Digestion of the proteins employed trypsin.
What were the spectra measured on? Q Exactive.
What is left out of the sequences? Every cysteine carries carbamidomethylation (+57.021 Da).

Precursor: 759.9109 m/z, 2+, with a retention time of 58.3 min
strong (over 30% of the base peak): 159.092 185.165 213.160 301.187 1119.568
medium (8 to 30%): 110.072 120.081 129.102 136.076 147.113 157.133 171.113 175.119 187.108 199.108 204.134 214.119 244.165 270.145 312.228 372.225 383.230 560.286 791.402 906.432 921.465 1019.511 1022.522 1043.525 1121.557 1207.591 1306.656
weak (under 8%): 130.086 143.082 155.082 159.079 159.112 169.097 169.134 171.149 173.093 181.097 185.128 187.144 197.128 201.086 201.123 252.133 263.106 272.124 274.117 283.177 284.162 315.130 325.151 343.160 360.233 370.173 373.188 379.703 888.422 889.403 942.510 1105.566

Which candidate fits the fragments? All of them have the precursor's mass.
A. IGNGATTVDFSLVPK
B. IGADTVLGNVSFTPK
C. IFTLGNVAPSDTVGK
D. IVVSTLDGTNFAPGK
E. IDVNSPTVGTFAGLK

Select D (IVVSTLDGTNFAPGK). Count the b and y ions that match: 3 for A, 3 for B, 2 for C, 11 for D and 1 for E.

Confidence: secure
Ion assignments: y1 = 147.113, y2 = 204.134, y3 = 301.187, y4 = 372.225, y8 = 791.402, y9 = 906.432, y10 = 1019.511, y12 = 1207.591, y13 = 1306.656, b2 = 213.160, b3 = 312.228, y1-H2O = 129.102, y1-NH3 = 130.086, y2-NH3 = 187.108, y3-H2O = 283.177, y3-NH3 = 284.162, y9-H2O = 888.422, y9-NH3 = 889.403, a2 = 185.165, internal PG = 155.082, internal AP = 169.097, internal FAPG = 373.188, imm F = 120.081